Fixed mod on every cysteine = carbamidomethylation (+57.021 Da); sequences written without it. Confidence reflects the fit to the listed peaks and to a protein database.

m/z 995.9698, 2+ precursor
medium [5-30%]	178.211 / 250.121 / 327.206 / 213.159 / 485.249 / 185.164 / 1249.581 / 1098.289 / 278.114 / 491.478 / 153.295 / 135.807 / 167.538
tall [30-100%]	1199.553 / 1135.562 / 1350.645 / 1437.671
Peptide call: VLNYSTNPNEM[Oxidation]VQFYR (fairly confident, 90%)
Modifications: oxidation on M11
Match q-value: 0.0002
Precursor neutral mass: 1989.925 Da
Order taken from the database: V1-L2, Y4-N7, P8-Q13, F14-R16
Matched peaks: 485.249 y(3), 1199.553 y(9), 213.159 b(2), 327.206 b(3), 1350.645 y(11)-CH4SO, 1437.671 y(12)-CH4SO, 185.164 a(2)

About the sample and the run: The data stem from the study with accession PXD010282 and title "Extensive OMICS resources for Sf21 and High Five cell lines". Species in the dataset: Spodoptera frugiperda and Trichoplusia ni. The sample: strain: High Five; material: cells; extract: tryptic peptides, high pH reversed-phase prefractionated; method: MaxQuant Andromeda peak list, HCD FTMS. The protein sample was treated with trypsin for digestion. Note that fragments of known charge are reported as if singly charged.